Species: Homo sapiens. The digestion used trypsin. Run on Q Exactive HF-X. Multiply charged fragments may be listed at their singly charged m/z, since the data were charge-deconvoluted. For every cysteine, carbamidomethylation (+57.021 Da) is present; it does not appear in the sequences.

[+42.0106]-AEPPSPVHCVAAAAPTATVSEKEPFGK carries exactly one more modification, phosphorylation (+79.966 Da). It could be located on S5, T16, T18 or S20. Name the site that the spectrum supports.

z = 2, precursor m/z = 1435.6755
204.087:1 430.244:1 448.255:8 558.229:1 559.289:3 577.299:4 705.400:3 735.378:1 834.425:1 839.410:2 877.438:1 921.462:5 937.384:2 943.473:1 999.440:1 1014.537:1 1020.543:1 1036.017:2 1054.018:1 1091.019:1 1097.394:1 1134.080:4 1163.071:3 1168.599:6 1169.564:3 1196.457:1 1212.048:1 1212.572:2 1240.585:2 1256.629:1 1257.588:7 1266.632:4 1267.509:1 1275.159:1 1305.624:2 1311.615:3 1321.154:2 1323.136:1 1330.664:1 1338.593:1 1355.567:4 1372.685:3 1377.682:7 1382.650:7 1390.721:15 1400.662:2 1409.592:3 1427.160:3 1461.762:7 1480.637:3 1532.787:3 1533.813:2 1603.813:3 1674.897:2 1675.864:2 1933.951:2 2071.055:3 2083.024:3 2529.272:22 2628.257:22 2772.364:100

For y22^2+ at 1134.080, y13 at 1390.721 and y14 at 1461.762, S5 gives a match and placement on T16 gives none. What is seen for y22^2+ at 1134.080, y13 at 1390.721 and y14 at 1461.762 fits S5 and does not fit T18. Supporting ion data: y8 at 921.462, y13 at 1390.721 and y14 at 1461.762. Fit: S5, not S20. With the modification at S5, the peptide reads [+42.0106]-AEPPS[+79.9663]PVHCVAAAAPTATVSEKEPFGK.

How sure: 0.99
Ions assigned: y25 (2628.257) | y13 (1390.721) | y4 (448.255) | b14-98 (1382.650) | y24-17^2+ (1257.588) | y14 (1461.762) | y23-98^2+ (1168.599) | y8 (921.462) | y22^2+ (1134.080) | y5 (577.299) | y13-18 (1372.685) | b14 (1480.637) | y15 (1532.787) | b11-98 (1169.564) | y20 (2071.055) | b13-98 (1311.615) | parent-17^2+ (1427.160) | y16 (1603.813) | b23-98^2+ (1163.071) | y6 (705.400) | b13 (1409.592) | y5-18 (559.289) | y19 (1933.951) | y20^2+ (1036.017) | y17 (1674.897) | b12-98 (1240.585) | b8 (937.384) | y25-18^2+ (1305.624) | b8-98 (839.410) | b9-98 (999.440) | b11 (1267.509) | b9 (1097.394) | y4-18 (430.244) | int. PPS[+79.9663]PV (558.229) | b10 (1196.457) | b23^2+ (1212.048) | y9 (1020.543) | y7 (834.425)